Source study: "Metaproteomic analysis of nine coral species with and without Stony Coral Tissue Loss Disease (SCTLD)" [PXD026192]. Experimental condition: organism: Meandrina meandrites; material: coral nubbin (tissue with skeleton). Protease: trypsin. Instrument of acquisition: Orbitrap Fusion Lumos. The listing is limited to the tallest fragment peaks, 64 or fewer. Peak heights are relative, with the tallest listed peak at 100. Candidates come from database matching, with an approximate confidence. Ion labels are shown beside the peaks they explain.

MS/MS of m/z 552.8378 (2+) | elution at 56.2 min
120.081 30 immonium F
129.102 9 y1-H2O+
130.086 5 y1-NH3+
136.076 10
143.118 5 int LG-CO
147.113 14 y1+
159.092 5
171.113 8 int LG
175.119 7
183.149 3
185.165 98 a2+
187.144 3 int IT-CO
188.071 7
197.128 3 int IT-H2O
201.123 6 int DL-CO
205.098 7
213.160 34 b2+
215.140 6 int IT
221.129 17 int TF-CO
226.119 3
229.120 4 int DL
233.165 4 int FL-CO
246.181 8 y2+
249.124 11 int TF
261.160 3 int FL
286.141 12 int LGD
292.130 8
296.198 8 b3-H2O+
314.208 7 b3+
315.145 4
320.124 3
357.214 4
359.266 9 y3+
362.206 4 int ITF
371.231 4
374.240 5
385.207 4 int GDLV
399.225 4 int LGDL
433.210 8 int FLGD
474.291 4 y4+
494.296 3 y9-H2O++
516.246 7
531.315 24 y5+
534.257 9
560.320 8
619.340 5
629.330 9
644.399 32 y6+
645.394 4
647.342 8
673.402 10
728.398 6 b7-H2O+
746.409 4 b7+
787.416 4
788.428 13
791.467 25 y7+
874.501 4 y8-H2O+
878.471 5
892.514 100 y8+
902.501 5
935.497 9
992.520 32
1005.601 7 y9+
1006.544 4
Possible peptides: {"VITFLGDLVK": 0.99}
Calculated mass: 1103.6590 Da; Bonds covered: 9 of 9; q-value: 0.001; Precursor neutral mass: 1103.661 Da